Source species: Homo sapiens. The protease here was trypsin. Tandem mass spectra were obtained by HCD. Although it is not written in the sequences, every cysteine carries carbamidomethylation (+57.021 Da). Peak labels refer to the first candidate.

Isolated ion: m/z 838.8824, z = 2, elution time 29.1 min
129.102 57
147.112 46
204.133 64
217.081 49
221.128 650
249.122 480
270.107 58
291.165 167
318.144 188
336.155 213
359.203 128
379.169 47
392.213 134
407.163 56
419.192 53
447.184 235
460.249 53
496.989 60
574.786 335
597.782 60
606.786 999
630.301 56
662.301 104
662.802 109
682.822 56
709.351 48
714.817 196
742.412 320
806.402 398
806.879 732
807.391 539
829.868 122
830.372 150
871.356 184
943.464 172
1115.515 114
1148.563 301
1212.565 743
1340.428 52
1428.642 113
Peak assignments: y1-H2O (129.102), y1 (147.112), y2 (204.133), SE internal (217.081), a2 (221.128), b2 (249.122), PGD internal (270.107), y3 (291.165), b3-H2O (318.144), b3 (336.155), y4 (392.213), PGDH internal (407.163), GM[Oxidation]LT internal (419.192), b4-H2O (447.184), y12-CH4SO++ (574.786), y12-H2O++ (597.782), y12++ (606.786), y13-H2O++ (662.301), y13-NH3++ (662.802), y14-CH4SO++ (682.822), y7 (709.351), y14++ (714.817), y8-CH4SO (742.412), y8 (806.402), parent-CH4SO++ (806.879), parent-H2O++ (829.868), parent-NH3++ (830.372), b8 (871.356), y9 (943.464), y11 (1115.515), y12-CH4SO (1148.563), y12 (1212.565), y14 (1428.642)
Best match: TFSEPGDHPGM[Oxidation]LTSGK
Est. probability: 99%
Close rivals: -
Mods: oxidation on M11
Formula: C71H109N19O26S
Calculated monoisotopic mass: 1675.7512 Da
Species: Homo sapiens
Stretches of unproven order: T1-F2, G6-D7, G10-L12